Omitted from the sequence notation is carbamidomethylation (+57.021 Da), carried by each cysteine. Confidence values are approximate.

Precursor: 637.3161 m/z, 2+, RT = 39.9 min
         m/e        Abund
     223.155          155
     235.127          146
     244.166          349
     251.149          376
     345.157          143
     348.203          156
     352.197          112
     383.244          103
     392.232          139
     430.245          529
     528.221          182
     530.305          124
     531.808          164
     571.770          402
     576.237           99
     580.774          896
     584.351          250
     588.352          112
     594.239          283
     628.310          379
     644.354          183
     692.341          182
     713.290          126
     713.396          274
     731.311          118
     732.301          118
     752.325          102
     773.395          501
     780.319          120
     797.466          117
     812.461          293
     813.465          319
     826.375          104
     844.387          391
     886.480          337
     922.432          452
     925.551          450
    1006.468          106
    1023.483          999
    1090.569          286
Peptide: IHTTEFDWPK
Match probability: 99%
Other contenders: none close
Mods: none | Theoretical neutral mass: 1272.6139 Da | Precursor neutral mass: 1272.618 Da | Residues the ladder does not order: T4-E5, F6-D7, P9-K10
Peak identities: 1023.483 is y8, 580.774 is y9++, 430.245 is y3, 922.432 is y7, 571.770 is y9-H2O++, 844.387 is b7, 628.310 is parent-H2O++, 251.149 is b2, 244.166 is y2, 692.341 is y5, 223.155 is a2, 352.197 is b3, 826.375 is b7-H2O

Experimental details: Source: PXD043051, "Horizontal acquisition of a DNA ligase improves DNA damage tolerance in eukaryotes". Species of origin: Adineta vaga. Sample conditions: material: whole animal soluble protein extract. Digestion: trypsin. The experiment used timsTOF Pro as its mass spectrometer.